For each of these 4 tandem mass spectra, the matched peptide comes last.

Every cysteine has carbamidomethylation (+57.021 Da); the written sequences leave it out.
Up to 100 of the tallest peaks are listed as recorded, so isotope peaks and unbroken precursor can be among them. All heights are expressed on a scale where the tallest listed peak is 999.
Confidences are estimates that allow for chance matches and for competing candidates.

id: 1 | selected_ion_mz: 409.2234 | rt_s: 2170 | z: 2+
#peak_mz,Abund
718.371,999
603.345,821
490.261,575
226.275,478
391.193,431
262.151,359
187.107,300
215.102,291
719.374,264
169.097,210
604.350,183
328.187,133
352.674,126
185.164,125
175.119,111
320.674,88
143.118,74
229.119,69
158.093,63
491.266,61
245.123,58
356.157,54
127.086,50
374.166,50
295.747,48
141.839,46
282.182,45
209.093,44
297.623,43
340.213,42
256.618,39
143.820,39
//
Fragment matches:
175.119	y1 +R
262.151	y2 +S
391.193	y3 +E
490.261	y4 +V
603.345	y5 +L
718.371	y6 +D
215.102	b2 +VD
328.187	b3 +L
158.093	y1-NH3
245.123	y2-NH3
374.166	y3-NH3
187.107	a2
229.119	internal-DL
491.266	y4+i
604.350	y5+i
719.374	y6+i
Putative peptide: VDLVESR
Est. probability: 0.99
Residues the ladder does not order: none

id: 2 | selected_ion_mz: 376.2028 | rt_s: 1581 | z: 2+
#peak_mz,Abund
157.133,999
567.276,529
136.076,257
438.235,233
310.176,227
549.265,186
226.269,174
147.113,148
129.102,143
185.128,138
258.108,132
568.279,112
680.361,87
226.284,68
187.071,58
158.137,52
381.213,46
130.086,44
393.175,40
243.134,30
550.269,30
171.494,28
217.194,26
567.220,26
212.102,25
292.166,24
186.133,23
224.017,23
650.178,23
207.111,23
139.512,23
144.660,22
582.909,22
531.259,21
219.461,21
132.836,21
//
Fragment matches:
147.113	y1 +K
310.176	y2 +Y
381.213	y3 +A
438.235	y4 +G
567.276	y5 +E
680.361	y6 +I
185.128	b2 +AI
129.102	y1-H2O
130.086	y1-NH3
292.166	y2-H2O
549.265	y5-H2O
157.133	a2
187.071	internal-EG
243.134	internal-IE
258.108	internal-EGA
136.076	imm(Y)
158.137	a2+i
186.133	b2+i
550.269	y5-H2O+i
568.279	y5+i
Putative peptide: AIEGAYK
Est. probability: 0.99
Residues the ladder does not order: none

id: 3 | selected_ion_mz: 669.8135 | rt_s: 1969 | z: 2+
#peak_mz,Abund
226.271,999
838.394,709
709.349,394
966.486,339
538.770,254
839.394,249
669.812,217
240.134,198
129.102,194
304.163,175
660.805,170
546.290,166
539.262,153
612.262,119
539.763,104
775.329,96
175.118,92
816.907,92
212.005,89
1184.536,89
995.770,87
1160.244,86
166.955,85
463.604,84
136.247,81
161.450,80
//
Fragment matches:
175.118	y1 +R
304.163	y2 +E
546.290	y4 +LE
709.349	y5 +Y
838.394	y6 +E
966.486	y7 +K
538.770	y8-H2O²⁺
539.262	y8-NH3²⁺
612.262	b5-H2O
775.329	b6-H2O
660.805	precursor-H2O²⁺
669.812	precursor²⁺
539.763	y8-NH3²⁺+i
839.394	y6+i
Putative peptide: EDQKEYLEER
Est. probability: 0.99
Residues the ladder does not order: E1-Q3, L7-E8

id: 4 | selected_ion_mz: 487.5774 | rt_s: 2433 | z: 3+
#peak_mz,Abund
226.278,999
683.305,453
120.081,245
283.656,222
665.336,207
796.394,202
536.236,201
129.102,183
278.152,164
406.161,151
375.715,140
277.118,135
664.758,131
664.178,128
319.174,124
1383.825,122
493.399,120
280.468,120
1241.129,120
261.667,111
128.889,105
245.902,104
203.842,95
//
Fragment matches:
278.152	y2 +MK
536.236	y4 +EE
683.305	y5 +F
796.394	y6 +L
665.336	b6
129.102	y1-H2O
406.161	internal-FEE
120.081	imm(F)
Putative peptide: HKQEAALFEEMK
Est. probability: 0.90
Residues the ladder does not order: H1-A6, M11-K12

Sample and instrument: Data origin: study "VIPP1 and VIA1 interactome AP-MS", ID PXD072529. Species in the dataset: Synechocystis sp. PCC 6803 and Chlamydomonas reinhardtii. Recorded for this sample: extract: co-immunoprecipitation eluate, in-gel trypsin digest. The digesting enzyme was trypsin. Fragmentation was carried out by HCD.